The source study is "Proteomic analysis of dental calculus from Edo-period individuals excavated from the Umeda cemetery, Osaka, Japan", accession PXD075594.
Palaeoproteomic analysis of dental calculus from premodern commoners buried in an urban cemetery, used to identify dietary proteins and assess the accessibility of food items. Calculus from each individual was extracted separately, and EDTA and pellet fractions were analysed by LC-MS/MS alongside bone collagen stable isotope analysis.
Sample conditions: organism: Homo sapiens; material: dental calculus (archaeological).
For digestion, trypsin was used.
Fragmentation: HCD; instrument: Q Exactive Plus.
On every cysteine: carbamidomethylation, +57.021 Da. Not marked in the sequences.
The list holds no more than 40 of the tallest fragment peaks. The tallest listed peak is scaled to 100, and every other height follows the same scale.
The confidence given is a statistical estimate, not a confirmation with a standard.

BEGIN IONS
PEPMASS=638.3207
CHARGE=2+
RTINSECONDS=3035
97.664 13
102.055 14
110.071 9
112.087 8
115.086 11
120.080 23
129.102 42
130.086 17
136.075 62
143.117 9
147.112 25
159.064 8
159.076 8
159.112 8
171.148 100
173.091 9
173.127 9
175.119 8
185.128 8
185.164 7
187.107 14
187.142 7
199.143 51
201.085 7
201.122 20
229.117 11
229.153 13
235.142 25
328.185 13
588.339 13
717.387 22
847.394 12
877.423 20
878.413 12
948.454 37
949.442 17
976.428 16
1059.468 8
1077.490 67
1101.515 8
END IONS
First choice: VVEACERLGSVG
Confidence in the match: very high, 99%
Formula: C52H90N16O19S
Error: -1.6 ppm
Explained intensity: 54%
Cleavages seen: 6 of 11
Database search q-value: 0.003
Order not fixed by the main ion series: R7-S10, V11-G12
Ions assigned: y_6 588.339; y_7 717.387; y_8 877.423; y_9 948.454; y_10 1077.490; b_2 199.143; b_3 328.185; b_10 1101.515; y_10-18 1059.468; a_2 171.148; internal SV-28 159.112; internal EA-28 173.091; internal SV 187.107; internal EA 201.085; internal VE-28 201.122; internal VE 229.117; Imm-E 102.055; Imm-R-17 112.087